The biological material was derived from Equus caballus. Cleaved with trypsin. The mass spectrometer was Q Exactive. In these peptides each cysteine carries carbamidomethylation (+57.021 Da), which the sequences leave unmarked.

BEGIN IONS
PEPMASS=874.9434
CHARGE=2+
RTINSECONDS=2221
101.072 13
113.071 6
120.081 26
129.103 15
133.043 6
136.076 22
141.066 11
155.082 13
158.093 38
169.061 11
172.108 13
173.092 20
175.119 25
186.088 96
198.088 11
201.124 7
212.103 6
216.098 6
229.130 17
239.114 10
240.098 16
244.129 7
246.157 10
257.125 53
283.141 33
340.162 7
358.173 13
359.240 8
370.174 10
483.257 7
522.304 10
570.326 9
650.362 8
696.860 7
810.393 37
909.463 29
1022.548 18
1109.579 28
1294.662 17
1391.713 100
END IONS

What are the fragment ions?
101.072,Q immonium
133.043,C(cam) immonium
136.076,Y immonium
155.082,internal PG
158.093,a2+
169.061,b2-NH3+
173.092,internal AT
175.119,y1+
186.088,b2+
198.088,internal QS-H2O
201.124,internal SL
216.098,internal QS
229.130,a3+
239.114,b3-H2O+
240.098,b3-NH3+
244.129,internal AAT
246.157,y2+
257.125,b3+
283.141,internal PGQ
340.162,b4-H2O+
358.173,b4+
359.240,y3+
370.174,internal PGQS
483.257,internal PGQSL
522.304,y4+
650.362,y5+
810.393,y6+
909.463,y7+
1022.548,y8+
1109.579,y9+
1294.662,y11+
1391.713,y12+

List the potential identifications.
NAATPGQSLVCQYLAR
Certainty: 0.99
Could also be: -

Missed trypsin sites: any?
No, none.

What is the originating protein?
Beta-lactoglobulin-1 (LGB1, P02758), residues 127 to 142 (not unique: other genes encoding it, 1).

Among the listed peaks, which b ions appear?
b2, b3 and b4.

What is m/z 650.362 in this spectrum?
The signal at m/z 650.362 is annotated y5+: the last 5 residues (QYLAR), charge 1+.